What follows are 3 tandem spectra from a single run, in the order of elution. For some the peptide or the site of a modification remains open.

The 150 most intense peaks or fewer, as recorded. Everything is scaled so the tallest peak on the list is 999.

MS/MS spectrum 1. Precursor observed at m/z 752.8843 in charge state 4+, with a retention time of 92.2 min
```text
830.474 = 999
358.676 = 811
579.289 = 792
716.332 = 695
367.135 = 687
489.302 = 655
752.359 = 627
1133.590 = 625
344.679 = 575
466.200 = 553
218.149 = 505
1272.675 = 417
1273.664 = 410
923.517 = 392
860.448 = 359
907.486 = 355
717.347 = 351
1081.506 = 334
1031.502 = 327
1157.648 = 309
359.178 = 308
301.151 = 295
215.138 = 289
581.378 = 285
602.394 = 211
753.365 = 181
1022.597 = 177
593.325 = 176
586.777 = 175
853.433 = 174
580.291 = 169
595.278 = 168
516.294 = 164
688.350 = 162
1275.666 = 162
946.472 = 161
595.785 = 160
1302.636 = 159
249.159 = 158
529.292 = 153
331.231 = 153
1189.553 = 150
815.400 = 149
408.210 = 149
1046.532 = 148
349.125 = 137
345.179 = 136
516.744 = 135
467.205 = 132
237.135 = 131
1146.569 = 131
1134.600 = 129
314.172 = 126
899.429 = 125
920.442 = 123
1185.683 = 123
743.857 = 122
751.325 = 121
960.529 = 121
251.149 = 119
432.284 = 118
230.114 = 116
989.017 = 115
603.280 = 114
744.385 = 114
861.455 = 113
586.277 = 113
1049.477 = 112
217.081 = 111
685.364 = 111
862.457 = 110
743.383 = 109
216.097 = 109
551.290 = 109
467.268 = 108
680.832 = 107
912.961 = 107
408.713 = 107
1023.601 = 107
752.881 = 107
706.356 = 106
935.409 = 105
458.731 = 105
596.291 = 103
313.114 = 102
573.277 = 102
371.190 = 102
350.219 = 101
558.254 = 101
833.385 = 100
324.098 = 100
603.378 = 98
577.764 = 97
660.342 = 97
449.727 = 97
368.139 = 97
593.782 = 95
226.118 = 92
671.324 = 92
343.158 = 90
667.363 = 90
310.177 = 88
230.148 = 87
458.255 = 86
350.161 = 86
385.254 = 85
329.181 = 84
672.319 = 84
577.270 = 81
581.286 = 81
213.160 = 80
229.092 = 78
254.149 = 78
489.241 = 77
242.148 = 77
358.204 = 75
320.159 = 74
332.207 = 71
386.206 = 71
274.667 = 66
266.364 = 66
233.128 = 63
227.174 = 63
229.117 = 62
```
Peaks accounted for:
213.160,int(VL)
215.138,int(TI)
217.081,int(TD)
218.149,y2
229.092,int(NN)
229.117,int(DL)
230.148,int(TK)
237.135,int(HV)
251.149,int(LH)
329.181,int(TGIG)
331.231,y3
349.125,b3-H2O
350.161,b6-NH3²⁺
350.219,int(HVL)
358.676,b6²⁺
359.178,b6²⁺ isotope
367.135,b3
368.139,b3 isotope
408.210,b7²⁺
408.713,b7²⁺ isotope
432.284,y4
449.727,b8-H2O²⁺
458.731,b8²⁺
466.200,b4
467.205,b4 isotope
489.302,y5
551.290,a5
558.254,b10-NH3²⁺
579.289,b5
580.291,b5 isotope
586.277,b11-H2O²⁺
586.777,b11-NH3²⁺
595.278,b11²⁺
595.785,b11²⁺ isotope
596.291,b11²⁺ 2nd isotope
602.394,y6
671.324,b13-H2O²⁺
688.350,a6
716.332,b6
815.400,b7
830.474,y8
853.433,y16²⁺
899.429,b8-NH3
989.017,y19²⁺
1031.502,b9
1046.532,y20²⁺
1146.569,b21²⁺
1157.648,y11
1189.553,b11
1272.675,y12
1302.636,b12
Top candidate: DNHVLHVTDTGIGM[+15.9949]TKN[+0.9840]DLVNNLGTIAK picked at isotope +1 [high]

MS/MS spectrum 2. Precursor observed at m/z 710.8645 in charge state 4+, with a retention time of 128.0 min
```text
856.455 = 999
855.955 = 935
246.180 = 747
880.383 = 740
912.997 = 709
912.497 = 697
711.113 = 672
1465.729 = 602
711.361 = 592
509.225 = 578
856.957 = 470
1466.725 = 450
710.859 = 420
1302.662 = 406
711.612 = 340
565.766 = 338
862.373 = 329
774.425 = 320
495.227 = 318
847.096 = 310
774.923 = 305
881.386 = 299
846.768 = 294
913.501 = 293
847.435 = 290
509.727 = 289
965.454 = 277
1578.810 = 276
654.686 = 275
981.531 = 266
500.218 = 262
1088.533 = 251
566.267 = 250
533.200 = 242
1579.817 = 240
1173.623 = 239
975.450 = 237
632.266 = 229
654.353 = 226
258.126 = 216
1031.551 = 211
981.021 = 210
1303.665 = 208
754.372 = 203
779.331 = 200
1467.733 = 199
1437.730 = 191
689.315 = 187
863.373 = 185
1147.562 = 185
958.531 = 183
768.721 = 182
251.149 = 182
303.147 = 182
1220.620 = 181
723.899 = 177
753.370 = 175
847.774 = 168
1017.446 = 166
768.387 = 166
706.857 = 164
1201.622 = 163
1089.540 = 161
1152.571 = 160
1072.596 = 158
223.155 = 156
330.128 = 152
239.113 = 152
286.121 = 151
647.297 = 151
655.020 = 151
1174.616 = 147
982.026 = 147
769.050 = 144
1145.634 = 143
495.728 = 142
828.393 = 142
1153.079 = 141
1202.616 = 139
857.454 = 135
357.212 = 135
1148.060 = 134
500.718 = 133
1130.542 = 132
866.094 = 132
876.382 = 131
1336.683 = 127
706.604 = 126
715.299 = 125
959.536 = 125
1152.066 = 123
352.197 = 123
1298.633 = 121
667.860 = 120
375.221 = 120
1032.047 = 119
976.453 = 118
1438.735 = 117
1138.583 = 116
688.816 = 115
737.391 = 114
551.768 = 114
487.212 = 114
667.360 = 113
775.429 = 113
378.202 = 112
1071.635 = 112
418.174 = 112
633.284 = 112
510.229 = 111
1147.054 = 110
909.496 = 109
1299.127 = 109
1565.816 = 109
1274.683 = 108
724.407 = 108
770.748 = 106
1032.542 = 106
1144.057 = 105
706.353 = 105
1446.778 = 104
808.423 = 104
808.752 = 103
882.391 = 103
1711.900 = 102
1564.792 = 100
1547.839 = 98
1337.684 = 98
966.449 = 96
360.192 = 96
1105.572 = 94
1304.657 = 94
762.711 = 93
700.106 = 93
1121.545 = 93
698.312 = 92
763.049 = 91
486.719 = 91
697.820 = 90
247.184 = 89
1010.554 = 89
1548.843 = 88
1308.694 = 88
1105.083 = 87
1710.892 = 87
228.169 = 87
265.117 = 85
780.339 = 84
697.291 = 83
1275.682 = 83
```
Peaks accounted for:
223.155,int(HL-CO)
228.169,y2-H2O
239.113,int(TH)
246.180,y2
247.184,y2 isotope
251.149,int(HL)
265.117,int(YT)
286.121,b2-NH3
303.147,b2
330.128,int(DDV)
352.197,int(THL)
357.212,y3-H2O
360.192,int(LYT-H2O)
375.221,y3
378.202,int(LYT)
418.174,b3
500.218,b8-H2O²⁺
500.718,b8-H2O²⁺ isotope
509.225,b8²⁺
509.727,b8²⁺ isotope
510.229,b8²⁺ 2nd isotope
533.200,b4
565.766,b9²⁺
566.267,b9²⁺ isotope
632.266,b5
647.297,b10²⁺
654.353,y16³⁺
654.686,y16³⁺ isotope
655.020,y16³⁺ 2nd isotope
667.360,y11²⁺
667.860,y11²⁺ isotope
688.816,b11-H2O²⁺
689.315,b11-NH3²⁺
697.820,b11²⁺
706.353,parent-H2O⁴⁺
706.604,parent-NH3⁴⁺
706.857,parent-NH3⁴⁺ isotope
710.859,parent⁴⁺
711.113,parent⁴⁺ isotope
711.361,parent⁴⁺ 2nd isotope
711.612,parent⁴⁺ 3rd isotope
723.899,y12²⁺
724.407,y12²⁺ isotope
753.370,y6
754.372,b12²⁺
768.387,b19³⁺
768.721,b19³⁺ isotope
769.050,b19³⁺ 2nd isotope
774.425,y13²⁺
774.923,y13²⁺ isotope
775.429,y13²⁺ 2nd isotope
779.331,b6
780.339,b6 isotope
808.423,y20³⁺
808.752,y20³⁺ isotope
846.768,y21³⁺
847.096,y21³⁺ isotope
847.435,y21³⁺ 2nd isotope
847.774,y21³⁺ 3rd isotope
855.955,y14²⁺
856.455,y14²⁺ isotope
856.957,y14²⁺ 2nd isotope
857.454,y14²⁺ 3rd isotope
862.373,b7-H2O
863.373,b7-H2O isotope
880.383,b7
881.386,b7 isotope
882.391,b7 2nd isotope
912.497,y15²⁺
912.997,y15²⁺ isotope
913.501,y15²⁺ 2nd isotope
965.454,y8
966.449,y8 isotope
981.021,y16²⁺
1017.446,b8
1031.551,y17²⁺
1032.047,y17²⁺ isotope
1032.542,y17²⁺ 2nd isotope
1105.083,y18²⁺
1121.545,y9
1130.542,b9
1152.066,b19²⁺
1152.571,b19²⁺ isotope
1153.079,b19²⁺ 2nd isotope
1220.620,y10
1446.778,y12
1547.839,y13
1548.843,y13 isotope
1710.892,y14
1711.900,y14 isotope
Top candidate: C[+71.0371]KDDVFTHLYTLIVRPDNTYEVK [moderate]

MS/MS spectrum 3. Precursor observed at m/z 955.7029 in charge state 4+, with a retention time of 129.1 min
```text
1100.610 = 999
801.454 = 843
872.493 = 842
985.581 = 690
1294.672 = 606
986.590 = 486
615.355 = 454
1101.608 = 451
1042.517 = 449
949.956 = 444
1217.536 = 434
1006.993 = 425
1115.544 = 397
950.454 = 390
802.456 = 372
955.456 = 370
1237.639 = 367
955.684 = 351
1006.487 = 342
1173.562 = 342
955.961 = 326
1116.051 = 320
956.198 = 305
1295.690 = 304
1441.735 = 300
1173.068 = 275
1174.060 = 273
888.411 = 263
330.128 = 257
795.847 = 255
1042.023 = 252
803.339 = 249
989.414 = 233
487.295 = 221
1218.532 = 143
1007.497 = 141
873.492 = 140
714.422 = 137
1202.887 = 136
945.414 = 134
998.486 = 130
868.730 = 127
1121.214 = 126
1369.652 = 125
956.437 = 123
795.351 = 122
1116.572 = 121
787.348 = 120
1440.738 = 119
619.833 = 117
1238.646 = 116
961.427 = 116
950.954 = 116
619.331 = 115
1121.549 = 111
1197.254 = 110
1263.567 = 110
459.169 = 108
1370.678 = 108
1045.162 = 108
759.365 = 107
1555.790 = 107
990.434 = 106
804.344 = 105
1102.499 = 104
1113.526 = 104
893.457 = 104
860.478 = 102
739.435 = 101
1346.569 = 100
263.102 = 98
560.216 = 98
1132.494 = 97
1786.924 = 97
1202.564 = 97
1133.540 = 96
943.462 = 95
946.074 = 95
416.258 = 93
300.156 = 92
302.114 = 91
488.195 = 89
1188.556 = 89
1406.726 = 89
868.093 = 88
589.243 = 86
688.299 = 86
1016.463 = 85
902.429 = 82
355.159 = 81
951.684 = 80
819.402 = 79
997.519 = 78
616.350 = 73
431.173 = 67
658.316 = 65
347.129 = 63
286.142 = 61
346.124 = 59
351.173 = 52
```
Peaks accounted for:
263.102,int(DF)
300.156,int(DLA)
302.114,int(DW)
330.128,b3
346.124,int(DET)
416.258,y3
431.173,a4
459.169,b4
487.295,y4
488.195,int(DEKD)
560.216,b5
615.355,y5
619.331,y11²⁺
619.833,y11²⁺ isotope
688.299,b6
714.422,y6
795.351,b13²⁺
795.847,b13²⁺ isotope
801.454,y7
802.456,y7 isotope
803.339,b7
804.344,b7 isotope
868.093,y23³⁺
872.493,y8
873.492,y8 isotope
945.414,b24³⁺
949.956,y17²⁺
950.454,y17²⁺ isotope
950.954,y17²⁺ 2nd isotope
961.427,a8
985.581,y9
986.590,y9 isotope
989.414,b8
1006.487,y18²⁺
1006.993,y18²⁺ isotope
1007.497,y18²⁺ 2nd isotope
1042.023,y19²⁺
1042.517,y19²⁺ isotope
1100.610,y10
1101.608,y10 isotope
1102.499,b9
1115.544,y20²⁺
1116.051,y20²⁺ isotope
1132.494,b19²⁺
1173.068,y21²⁺
1173.562,y21²⁺ isotope
1174.060,y21²⁺ 2nd isotope
1217.536,b10
1218.532,b10 isotope
1237.639,y11
1238.646,y11 isotope
1294.672,y12
1346.569,b11
1441.735,y13
1555.790,y14
Top candidate: DVDETKDWIDEKDFALNNDNFGHDLASVQALQR picked at isotope +1 [very high]

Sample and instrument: The sample was prepared from Mytilus edulis. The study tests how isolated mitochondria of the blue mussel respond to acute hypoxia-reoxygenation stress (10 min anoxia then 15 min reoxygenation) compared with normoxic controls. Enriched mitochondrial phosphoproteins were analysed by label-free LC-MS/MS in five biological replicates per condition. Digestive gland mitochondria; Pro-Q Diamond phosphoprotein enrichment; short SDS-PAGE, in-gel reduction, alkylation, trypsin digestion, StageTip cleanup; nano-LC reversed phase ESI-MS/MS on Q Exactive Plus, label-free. Sample conditions: material: digestive gland mitochondria; extract: phosphoprotein enrichment; treatment: hypoxia-reoxygenation (10 min anoxia, 15 min reoxygenation). Proteins were proteolysed with trypsin.